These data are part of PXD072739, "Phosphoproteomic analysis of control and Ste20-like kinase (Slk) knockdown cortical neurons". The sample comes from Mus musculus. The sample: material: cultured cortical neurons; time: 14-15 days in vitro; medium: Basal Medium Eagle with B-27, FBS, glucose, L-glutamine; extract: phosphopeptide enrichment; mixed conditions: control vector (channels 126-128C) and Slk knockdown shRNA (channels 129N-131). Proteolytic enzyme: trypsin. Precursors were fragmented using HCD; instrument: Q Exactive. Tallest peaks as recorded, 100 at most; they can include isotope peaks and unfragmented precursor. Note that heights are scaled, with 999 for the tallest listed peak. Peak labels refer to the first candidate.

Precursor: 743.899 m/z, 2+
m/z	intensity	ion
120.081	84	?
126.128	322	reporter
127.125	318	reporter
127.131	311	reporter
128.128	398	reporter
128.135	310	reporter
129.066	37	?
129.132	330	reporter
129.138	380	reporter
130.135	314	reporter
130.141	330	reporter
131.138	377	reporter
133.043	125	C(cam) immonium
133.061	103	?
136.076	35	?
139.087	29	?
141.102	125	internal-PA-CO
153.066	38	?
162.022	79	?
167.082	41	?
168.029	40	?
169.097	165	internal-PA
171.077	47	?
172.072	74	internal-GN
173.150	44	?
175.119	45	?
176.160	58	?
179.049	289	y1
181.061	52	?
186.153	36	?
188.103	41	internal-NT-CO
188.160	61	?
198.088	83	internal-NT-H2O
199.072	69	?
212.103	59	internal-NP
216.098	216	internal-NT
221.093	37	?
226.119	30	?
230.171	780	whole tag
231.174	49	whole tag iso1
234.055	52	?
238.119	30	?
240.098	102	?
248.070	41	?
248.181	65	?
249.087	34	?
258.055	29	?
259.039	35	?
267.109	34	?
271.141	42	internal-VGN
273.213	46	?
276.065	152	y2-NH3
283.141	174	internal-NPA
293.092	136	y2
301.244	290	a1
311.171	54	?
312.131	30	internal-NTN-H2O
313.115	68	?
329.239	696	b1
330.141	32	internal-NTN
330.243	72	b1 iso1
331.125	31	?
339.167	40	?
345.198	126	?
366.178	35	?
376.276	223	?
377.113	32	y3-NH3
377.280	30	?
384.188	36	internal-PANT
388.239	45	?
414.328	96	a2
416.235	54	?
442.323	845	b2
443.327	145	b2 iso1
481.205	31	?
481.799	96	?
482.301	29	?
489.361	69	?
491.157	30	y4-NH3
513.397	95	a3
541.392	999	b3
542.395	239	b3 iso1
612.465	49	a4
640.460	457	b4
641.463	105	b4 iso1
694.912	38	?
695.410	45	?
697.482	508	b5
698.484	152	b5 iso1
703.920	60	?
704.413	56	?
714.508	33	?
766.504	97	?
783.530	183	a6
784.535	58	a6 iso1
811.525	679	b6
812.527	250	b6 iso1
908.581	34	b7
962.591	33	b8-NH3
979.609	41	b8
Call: (tmt)-VIVVGNPANTNC(cam) (confidence 0.99)
Molecular formula: C60[13C]4H108N17[15N]O20S | Share of listed intensity explained: 82% | Backbone bonds with an ion: 10 of 11 | Precursor neutral mass: 1485.783 Da | Termini: one end was not made by the enzyme | Order not shown by the fragments: N9-T10